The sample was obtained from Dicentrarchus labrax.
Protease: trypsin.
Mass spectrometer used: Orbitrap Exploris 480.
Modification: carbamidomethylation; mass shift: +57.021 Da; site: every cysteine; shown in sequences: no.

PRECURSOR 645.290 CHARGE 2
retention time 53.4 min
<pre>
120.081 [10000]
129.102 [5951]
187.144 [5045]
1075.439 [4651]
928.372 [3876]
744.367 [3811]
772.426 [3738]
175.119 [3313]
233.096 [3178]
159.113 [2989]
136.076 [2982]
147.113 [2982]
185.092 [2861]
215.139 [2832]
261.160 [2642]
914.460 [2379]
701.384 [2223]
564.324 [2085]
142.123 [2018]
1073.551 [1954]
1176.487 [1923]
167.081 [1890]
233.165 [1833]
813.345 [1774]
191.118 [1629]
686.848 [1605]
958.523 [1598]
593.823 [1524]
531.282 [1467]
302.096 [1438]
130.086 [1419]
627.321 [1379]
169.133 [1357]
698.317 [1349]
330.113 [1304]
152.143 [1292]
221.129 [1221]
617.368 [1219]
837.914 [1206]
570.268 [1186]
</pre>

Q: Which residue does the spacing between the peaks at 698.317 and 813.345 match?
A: Observed 115.028, residue mass 115.027, matched to aspartate (D).

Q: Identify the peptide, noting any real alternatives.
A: LTFDDQYMEK
Posterior probability: 0.99

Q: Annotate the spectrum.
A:
* 120.081 = imm. F
* 129.102 = y1-18
* 130.086 = y1-17
* 136.076 = imm. Y
* 147.113 = y1
* 187.144 = a2
* 215.139 = b2
* 698.317 = y5
* 813.345 = y6
* 928.372 = y7
* 1075.439 = y8
* 1176.487 = y9

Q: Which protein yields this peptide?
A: Pyruvate kinase (A0A8C4F6F0), residues 189 to 198 (not unique: other genes encoding it, 8).

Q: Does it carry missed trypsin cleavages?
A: It has none.

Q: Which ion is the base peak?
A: The identity of the m/z 120.081 peak is imm. F: the immonium ion of phenylalanine.

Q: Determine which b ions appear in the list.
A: b2.